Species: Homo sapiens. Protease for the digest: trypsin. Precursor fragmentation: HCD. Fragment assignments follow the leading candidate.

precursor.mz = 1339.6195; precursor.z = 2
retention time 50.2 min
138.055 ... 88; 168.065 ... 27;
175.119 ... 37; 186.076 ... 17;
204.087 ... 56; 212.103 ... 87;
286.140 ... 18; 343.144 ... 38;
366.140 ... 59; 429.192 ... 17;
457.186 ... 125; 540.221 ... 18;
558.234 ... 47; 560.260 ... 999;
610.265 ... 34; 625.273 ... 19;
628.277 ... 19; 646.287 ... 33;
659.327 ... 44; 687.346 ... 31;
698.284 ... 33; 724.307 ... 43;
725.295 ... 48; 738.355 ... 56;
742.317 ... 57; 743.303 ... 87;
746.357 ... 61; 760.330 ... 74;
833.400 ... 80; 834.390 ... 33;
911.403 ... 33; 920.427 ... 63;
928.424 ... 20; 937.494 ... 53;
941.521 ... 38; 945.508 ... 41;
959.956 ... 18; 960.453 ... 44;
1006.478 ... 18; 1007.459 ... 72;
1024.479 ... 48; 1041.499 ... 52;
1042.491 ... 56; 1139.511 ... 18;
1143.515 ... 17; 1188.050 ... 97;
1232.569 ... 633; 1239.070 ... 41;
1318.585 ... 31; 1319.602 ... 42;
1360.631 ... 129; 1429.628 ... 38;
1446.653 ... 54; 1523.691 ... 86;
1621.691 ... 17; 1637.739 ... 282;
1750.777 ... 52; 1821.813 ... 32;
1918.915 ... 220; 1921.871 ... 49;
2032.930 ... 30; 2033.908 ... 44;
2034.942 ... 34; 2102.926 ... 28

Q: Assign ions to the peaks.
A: y1 +R = 175.119, y4 +PC[Carbamidomethyl]Q = 560.260, y5 +V = 659.327, y6 +S = 746.357, y7 +S = 833.400, y8 +S = 920.427, y9 +S = 1007.459, y11 +PQ = 1232.569, y12 +Q = 1360.631, y13 +Y = 1523.691, y14 +N = 1637.739, y17 +PAI = 1918.915, y17^2 = 959.956, y18 +N = 2032.930, y20^2 +NM = 1139.511, y21^2 +P = 1188.050, b6 = 646.287, b7 +N = 760.330, b9 +PA = 928.424, b10 +I = 1041.499, b13 +NYQ = 1446.653, b3-H2O = 286.140, b6-H2O = 628.277, b7-H2O = 742.317, b7-NH3 = 743.303, b9-NH3 = 911.403, b10-NH3 = 1024.479, b13-NH3 = 1429.628, internal-PN = 212.103, internal-PNM = 343.144, internal-PNMN = 457.186, internal-PNMNPA = 625.273, internal-PAINYQ = 687.346

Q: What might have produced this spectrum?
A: TTTPNMNPAINYQPQSSSSVPC[Carbamidomethyl]QR (99%)

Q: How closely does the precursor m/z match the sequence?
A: The mass error is +0.7 ppm, as the calculated m/z is 1339.6185.

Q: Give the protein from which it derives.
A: Transcriptional repressor p66-beta (GATAD2B, Q8WXI9), residues 287 to 310.

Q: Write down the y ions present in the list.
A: y1, y4, y5, y6, y7, y8, y9, y11, y12, y13, y14, y17, y18, y20 and y21.

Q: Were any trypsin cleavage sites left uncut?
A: No site was missed.